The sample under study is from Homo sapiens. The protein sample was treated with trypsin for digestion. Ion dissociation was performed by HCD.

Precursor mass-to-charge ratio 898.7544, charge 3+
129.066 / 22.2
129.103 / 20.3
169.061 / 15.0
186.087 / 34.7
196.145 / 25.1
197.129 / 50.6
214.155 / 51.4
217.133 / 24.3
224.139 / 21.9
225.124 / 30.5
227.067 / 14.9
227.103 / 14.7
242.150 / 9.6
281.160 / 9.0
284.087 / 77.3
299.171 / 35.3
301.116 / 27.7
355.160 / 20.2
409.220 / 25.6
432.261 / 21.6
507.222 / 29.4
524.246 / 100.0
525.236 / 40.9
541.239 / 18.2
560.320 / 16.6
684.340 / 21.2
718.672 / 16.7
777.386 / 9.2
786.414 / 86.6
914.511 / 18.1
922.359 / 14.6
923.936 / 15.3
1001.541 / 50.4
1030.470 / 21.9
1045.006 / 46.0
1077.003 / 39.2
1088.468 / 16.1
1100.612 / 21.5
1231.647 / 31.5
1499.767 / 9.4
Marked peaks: y1-18 = 129.10 | internal GQ = 186.09 | a2 = 214.16 | b2-18 = 224.14 | b2-17 = 225.12 | internal PE = 227.10 | b2 = 242.15 | b3-18 = 281.16 | b3 = 299.17 | internal GQD = 301.12 | internal PEQ = 355.16 | b4-18 = 409.22 | y3 = 432.26 | internal DPFF = 507.22 | b5-18 = 524.25 | b5-17 = 525.24 | internal PEQW = 541.24 | y4 = 560.32 | y6 = 786.41 | y7 = 914.51 | y8 = 1001.54 | b9-18 = 1030.47 | y17-64^2+ = 1045.01 | y17^2+ = 1077.00 | y9 = 1100.61 | y10 = 1231.65
Best candidate: QLGQDPFFDM(ox)HMMVSKPEQWVK
Confidence: tentative
Alternative assignments: QLGQDPFFDMHM(ox)MVSKPEQWVK (doubtful)
Positional isomers that this scan does not fully resolve.